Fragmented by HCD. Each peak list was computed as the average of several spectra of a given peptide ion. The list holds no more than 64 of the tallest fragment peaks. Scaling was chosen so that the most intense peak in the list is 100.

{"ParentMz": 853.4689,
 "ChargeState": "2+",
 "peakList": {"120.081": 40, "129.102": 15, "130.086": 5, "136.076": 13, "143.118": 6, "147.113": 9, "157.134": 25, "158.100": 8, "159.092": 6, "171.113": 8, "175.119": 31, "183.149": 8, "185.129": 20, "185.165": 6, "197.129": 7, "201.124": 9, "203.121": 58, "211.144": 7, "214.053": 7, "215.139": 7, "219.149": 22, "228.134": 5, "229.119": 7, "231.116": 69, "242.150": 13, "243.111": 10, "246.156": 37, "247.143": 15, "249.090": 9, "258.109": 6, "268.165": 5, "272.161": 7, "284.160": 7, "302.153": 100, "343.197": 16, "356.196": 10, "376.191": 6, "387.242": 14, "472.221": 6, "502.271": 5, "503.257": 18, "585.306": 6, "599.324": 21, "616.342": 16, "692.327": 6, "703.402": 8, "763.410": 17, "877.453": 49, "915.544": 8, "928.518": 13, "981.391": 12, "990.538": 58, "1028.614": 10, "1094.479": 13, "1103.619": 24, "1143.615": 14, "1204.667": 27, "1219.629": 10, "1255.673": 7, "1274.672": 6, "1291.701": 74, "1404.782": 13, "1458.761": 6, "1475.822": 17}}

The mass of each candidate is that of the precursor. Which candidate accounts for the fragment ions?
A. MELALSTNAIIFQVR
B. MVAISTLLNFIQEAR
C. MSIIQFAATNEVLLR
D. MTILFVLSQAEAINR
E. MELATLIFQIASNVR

Answer: B, MVAISTLLNFIQEAR.

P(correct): 99%
Matched peaks: {"Imm-F": 120.081, "internal VA-CO": 143.118, "internal AI-CO": 157.134, "internal VA": 171.113, "y1": 175.119, "internal AI": 185.129, "internal TL-H2O": 197.129, "internal IS": 201.124, "a2": 203.121, "internal TL": 215.139, "internal LN": 228.134, "b2": 231.116, "internal IQ": 242.150, "y2": 246.156, "internal QE": 258.109, "internal AIS": 272.161, "b3": 302.153, "b5": 502.271, "y4": 503.257, "b6-H2O": 585.306, "y5": 616.342, "y6": 763.410, "y7": 877.453, "y8": 990.538, "y9": 1103.619, "y10": 1204.667, "y11-NH3": 1274.672, "y11": 1291.701, "y12": 1404.782, "y13": 1475.822}